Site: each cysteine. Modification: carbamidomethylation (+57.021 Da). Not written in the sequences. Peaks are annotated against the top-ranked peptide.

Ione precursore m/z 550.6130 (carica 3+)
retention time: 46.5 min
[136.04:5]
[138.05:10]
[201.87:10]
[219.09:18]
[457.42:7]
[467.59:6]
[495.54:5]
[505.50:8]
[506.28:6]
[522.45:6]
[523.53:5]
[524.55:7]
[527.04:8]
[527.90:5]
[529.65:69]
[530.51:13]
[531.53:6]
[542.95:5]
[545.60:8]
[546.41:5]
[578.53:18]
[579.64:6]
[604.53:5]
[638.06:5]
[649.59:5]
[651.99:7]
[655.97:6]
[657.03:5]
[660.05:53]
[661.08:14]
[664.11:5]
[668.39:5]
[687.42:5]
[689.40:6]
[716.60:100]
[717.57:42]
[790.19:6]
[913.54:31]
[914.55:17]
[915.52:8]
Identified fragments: {"y5": 687.42, "y7": 913.54, "y7^2+": 457.42, "y9^2+": 578.53, "y10^2+": 660.05, "y11^2+": 716.60, "y12^2+": 790.19, "y12^3+": 527.04, "b2": 219.09, "Imm-Y": 136.04, "y7 M+1": 914.55}
Rank 1: AM(+15.99)IYNKPETIYYK (prob. 0.99)
Modified residues: oxidation on M2; Precursor error: +0.1 ppm; Matched intensity: 48%; Bonds covered: 6 of 12; Observed mass: 1648.817 Da; Cleavage: one end was not made by the enzyme

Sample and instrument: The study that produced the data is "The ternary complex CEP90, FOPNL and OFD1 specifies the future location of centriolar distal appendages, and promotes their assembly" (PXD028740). The sample was obtained from Homo sapiens. Centrosome-nucleus complexes, streptavidin pull-down of biotinylated proteins, short SDS gel plug, trypsin in-gel digestion, ZipTip desalting; nano-LC C18, Orbitrap Fusion, HCD with ion trap MS/MS, label-free quantification. The sample: strain: HEK293 Flp-In T-REx; material: centrosome-nucleus complexes; extract: streptavidin pull-down (BioID). Protein cleavage by trypsin. Acquisition details: instrument Orbitrap Fusion, fragmentation CID. The fragment scans are low resolution (about ±0.5 m/z).